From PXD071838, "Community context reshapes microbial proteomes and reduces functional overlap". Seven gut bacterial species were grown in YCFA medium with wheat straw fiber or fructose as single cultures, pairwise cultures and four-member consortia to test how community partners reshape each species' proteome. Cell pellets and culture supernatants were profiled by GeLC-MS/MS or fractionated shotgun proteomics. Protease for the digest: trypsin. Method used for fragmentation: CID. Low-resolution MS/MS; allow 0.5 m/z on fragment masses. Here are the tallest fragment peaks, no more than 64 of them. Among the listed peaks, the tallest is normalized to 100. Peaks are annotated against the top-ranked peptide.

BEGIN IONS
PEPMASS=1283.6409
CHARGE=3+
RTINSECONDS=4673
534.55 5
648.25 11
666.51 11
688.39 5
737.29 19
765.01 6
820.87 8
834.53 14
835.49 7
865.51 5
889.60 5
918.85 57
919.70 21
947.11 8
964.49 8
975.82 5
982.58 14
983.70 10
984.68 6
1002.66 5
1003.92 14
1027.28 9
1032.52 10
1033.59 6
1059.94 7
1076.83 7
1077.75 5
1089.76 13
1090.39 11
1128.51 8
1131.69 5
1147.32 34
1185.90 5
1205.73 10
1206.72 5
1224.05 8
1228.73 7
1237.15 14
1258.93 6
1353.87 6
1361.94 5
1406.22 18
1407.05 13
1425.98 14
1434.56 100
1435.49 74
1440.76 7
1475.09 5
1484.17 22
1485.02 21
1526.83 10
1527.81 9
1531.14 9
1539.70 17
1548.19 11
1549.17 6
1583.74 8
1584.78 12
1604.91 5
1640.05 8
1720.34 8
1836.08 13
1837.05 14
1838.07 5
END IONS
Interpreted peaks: 648.25: y5; 834.53: y7 +SV; 1076.83: y9 +EI; 1205.73: y10 +E; 1526.83: y13 +SYA; 1640.05: y14 +I; 820.87: y14²⁺; 1836.08: y16 +PV; 918.85: y16²⁺; 1003.92: y18²⁺ +GI; 1406.22: y25²⁺; 1434.56: y26²⁺ +G; 1484.17: y27²⁺ +V; 1548.19: y28²⁺ +Q; 1032.52: y28³⁺; 1583.74: y29²⁺ +A; 1089.76: y30³⁺ +T; 1720.34: y32²⁺ +GD; 1147.32: y32³⁺; 982.58: b10; 1475.09: y27-H2O²⁺; 666.51: b7-H2O; 737.29: b8-H2O; 865.51: b9-H2O; 964.49: b10-H2O; 835.49: y7 M+1; 983.70: b10 M+1; 1077.75: y9 M+1; 1206.72: y10 M+1; 1527.81: y13 M+1; 1837.05: y16 M+1
Candidate sequences:
- [Gln->pyro-Glu]-QAIDGDTAQVGPQISEHLGIPVISYAEEISVDEKEK (fairly high, 90%)
Modifications: cyclisation to pyroglutamate on the N-terminus
Elemental formula: C168H266N42O61
Calculated monoisotopic mass: 3847.9004 Da
Precursor error: +0.1 ppm
Intensity explained: 59%
Bonds covered: 15 of 35
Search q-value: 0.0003
Measured neutral mass: 3847.901 Da
Order taken from the database: Q1-D4, G5-D6, P12-L18, G19-I20, P21-V22, S24-A26, E28-I29, S30-V31, D32-K36